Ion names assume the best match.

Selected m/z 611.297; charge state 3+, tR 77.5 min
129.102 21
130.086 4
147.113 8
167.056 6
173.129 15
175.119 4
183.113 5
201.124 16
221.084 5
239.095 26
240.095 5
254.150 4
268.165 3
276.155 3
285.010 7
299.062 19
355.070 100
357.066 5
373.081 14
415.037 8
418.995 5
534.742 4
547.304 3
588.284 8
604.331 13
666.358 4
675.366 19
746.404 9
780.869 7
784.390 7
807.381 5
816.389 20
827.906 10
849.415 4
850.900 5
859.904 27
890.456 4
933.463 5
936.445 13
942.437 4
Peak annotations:
m/z 147.11: y_1
m/z 276.16: y_2
m/z 547.30: y_5
m/z 604.33: y_6
m/z 675.37: y_7
m/z 746.40: y_8
m/z 890.46: y_10
m/z 780.87: y_16^2+
m/z 816.39: y_17^2+
m/z 859.90: y_18^2+
m/z 201.12: b_2
m/z 666.36: b_7
m/z 942.44: b_9
m/z 129.10: y_1-18
m/z 130.09: y_1-17
m/z 784.39: y_17-64^2+
m/z 807.38: y_17-18^2+
m/z 827.91: y_18-64^2+
m/z 850.90: y_18-18^2+
m/z 183.11: b_2-18
m/z 254.15: b_3-18
m/z 534.74: b_11-18^2+
m/z 173.13: a_2
Ranked matches: {"LSASGHLEM(ox)GSAAGSALEK": 0.90}
Molecular formula: C75H126N22O29S; Calculated mass: 1830.8782 Da; Matched intensity: 48%; Bonds covered: 11 of 18; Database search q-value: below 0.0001

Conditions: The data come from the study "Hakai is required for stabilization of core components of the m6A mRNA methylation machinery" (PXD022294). Organism(s): Drosophila melanogaster. Conditions of this sample: strain: S2R+; material: cells; genotype: control knockdown (lacZ dsRNA). Proteins were cut into peptides with trypsin. Instrument and fragmentation method: Q Exactive Plus, HCD.